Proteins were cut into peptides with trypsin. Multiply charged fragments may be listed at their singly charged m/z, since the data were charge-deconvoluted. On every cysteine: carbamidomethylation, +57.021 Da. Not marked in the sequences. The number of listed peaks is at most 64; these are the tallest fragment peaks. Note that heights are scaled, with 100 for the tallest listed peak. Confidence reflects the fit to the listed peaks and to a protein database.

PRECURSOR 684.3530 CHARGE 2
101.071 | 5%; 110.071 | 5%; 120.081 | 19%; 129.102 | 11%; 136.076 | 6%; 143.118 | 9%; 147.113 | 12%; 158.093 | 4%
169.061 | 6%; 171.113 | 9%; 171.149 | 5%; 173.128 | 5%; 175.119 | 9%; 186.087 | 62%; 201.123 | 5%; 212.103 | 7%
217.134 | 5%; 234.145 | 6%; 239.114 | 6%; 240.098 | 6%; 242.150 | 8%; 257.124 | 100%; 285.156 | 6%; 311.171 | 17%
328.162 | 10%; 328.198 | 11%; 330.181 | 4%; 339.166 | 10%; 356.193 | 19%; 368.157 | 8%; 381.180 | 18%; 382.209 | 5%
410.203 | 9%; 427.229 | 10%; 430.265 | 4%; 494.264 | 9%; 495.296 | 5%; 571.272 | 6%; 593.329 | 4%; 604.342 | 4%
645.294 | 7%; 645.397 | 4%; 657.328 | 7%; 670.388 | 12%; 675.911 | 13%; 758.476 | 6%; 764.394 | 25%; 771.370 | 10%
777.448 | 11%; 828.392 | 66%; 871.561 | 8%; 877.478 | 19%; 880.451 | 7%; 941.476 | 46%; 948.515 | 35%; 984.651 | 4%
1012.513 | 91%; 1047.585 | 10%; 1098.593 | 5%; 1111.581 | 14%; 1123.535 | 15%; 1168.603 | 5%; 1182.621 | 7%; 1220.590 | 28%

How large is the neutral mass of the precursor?
1366.691 Da, found by subtracting 1.00728 from the m/z and multiplying the difference by 2.

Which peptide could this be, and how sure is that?
ANAVALGNYLM[Oxidation]SK
Confidence: 0.99

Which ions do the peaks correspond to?
147.11: y1
234.15: y2
381.18: y3
494.26: y4
657.33: y5
771.37: y6
828.39: y7
941.48: y8
1012.51: y9
1111.58: y10
1182.62: y11
186.09: b2
257.12: b3
356.19: b4
427.23: b5
129.10: y1-H2O
430.27: y4-CH4SO
593.33: y5-CH4SO
764.39: y7-CH4SO
877.48: y8-CH4SO
948.52: y9-CH4SO
1047.59: y10-CH4SO
169.06: b2-NH3
239.11: b3-H2O
240.10: b3-NH3
339.17: b4-NH3
410.20: b5-NH3
158.09: a2
328.20: a4
143.12: int(AV-CO)
171.11: int(AV)
242.15: int(AVA)
285.16: int(NAV)
136.08: Imm-Y

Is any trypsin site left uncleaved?
Count: 0.

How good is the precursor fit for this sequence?
From the calculated m/z, 684.3530, an error of 0.0 ppm follows.

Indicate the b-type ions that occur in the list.
b2, b3, b4 and b5.